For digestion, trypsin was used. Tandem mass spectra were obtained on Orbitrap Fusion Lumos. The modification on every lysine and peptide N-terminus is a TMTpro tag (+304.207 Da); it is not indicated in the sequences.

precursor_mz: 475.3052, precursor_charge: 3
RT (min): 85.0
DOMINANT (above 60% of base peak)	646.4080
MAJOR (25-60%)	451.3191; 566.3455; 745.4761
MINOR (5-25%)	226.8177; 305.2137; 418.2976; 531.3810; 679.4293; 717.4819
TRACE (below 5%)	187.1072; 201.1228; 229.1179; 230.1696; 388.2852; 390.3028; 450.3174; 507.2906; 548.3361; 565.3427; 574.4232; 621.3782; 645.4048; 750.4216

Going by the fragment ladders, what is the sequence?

The precursor is at m/z 475.3052, its charge is 3+, and its neutral mass is 1422.894 Da.

Beginning at water plus a proton (19.018), read the y ions from the C-terminus:
y1 451.3191: +432.3013 = K(+304.21)
y2 566.3455: +115.0264 = D
y3 679.4293: +113.0838 = L/I
Last y ion to whole peptide (MH+): 744.47 = a gap (residues unknown)

b fragments, read from the N-terminus, starting with one proton (1.007):
b1 418.2976: +417.2903 = L/I with the terminal +304.21
b2 531.3810: +113.0834 = L/I
b3 646.4080: +115.0270 = D
b4 745.4761: +99.0681 = V
Final b -> MH+ less water: 660.41 = a gap (residues unknown)

For the matched peptide, LLDVLDK, the calculated mass is 1422.894 Da. Telling L from I takes more than these masses.

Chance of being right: 99%
Identified fragments:
201.1228 → int(LD-CO)
229.1179 → int(LD)
305.2137 → whole tag
390.3028 → a1
418.2976 → b1
451.3191 → y1
531.3810 → b2
548.3361 → y2-H2O
566.3455 → y2
646.4080 → b3
679.4293 → y3
717.4819 → a4
745.4761 → b4